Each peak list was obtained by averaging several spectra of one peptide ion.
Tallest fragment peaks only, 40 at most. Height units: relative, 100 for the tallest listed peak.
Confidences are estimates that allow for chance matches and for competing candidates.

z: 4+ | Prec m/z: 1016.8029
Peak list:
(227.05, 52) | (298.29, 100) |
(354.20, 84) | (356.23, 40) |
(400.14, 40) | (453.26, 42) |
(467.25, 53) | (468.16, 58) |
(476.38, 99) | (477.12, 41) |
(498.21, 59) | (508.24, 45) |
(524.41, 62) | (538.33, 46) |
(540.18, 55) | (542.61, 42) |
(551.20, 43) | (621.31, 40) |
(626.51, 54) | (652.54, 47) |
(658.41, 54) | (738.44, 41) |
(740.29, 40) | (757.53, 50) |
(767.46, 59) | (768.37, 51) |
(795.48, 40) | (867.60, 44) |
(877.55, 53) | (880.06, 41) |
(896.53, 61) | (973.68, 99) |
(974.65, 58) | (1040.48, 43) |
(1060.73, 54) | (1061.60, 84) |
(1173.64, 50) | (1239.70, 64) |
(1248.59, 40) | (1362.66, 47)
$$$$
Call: EVPEAIVGAGTVLNPQQLAEVTEAGAQFAISPGLTEPLL[Label:13C(6)]K, 60%
Fragment ions:
298.29 → a3
476.38 → y4
738.44 → b7
795.48 → b8
973.68 → y9
974.65 → y9 isotope
1060.73 → y10
1173.64 → y11 or b23 2+

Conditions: In terms of species, the sample is from Escherichia coli. Which fragmentation method? HCD. Fragment m/z values are accurate only to about 0.5.